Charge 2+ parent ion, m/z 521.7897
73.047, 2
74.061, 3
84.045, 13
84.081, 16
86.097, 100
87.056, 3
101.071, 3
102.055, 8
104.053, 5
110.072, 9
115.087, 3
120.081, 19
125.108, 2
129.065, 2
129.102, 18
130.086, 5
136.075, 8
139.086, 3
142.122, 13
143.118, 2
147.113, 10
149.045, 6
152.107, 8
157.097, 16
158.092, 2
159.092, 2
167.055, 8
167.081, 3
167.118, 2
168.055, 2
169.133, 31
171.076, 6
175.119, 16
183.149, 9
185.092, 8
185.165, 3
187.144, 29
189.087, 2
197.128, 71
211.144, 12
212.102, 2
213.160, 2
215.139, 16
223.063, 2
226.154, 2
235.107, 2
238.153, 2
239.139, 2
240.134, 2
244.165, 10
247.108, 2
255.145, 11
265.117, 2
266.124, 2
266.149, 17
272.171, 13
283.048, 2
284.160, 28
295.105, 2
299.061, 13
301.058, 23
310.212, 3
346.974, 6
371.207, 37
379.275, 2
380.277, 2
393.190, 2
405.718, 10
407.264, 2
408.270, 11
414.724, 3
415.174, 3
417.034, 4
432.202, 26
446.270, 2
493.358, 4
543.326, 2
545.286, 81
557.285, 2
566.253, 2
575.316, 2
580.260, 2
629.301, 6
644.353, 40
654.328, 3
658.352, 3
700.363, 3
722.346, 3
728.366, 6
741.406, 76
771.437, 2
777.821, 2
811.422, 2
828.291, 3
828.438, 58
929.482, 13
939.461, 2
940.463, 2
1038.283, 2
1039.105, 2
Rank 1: LTSPVLC[Carbamidomethyl]PR
Est. probability: 99%
Other contenders: n/a
Modified residues: carbamidomethylation on C7
Molecular formula: C45H79N13O13S
Calculated monoisotopic mass: 1041.5641 Da
Bond coverage: 8 of 8
Order not shown by the fragments: none
Matched peaks: 86.097 -> imm. L/I, 545.286 -> y4, 741.406 -> y6, 197.128 -> b2-H2O, 828.438 -> y7, 644.353 -> y5, 371.207 -> y6++, 187.144 -> a2, 284.160 -> b3-H2O, 432.202 -> y3, 175.119 -> y1, 157.097 -> internal SP-CO, 215.139 -> b2, 272.171 -> y2, 929.482 -> y8, 255.145 -> y2-NH3, 405.718 -> y7-H2O++, 185.092 -> internal SP, 171.076 -> internal TS-H2O, 167.081 -> internal SP-H2O, 310.212 -> internal PVL, 185.165 -> internal VL-CO, 415.174 -> y3-NH3, 74.061 -> imm. T, 414.724 -> y7++, 158.092 -> y1-NH3, 189.087 -> internal TS, 213.160 -> internal VL

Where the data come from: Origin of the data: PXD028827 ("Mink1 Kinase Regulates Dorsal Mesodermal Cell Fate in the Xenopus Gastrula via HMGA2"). Sampled organism(s): Xenopus tropicalis. Conditions of this sample: material: whole embryo lysate, soluble fraction; genotype: mink1 crispant; treatment: Cas9 with mink1 sgRNA injection; time: stage 11.5. The instrument used was LTQ Orbitrap Elite.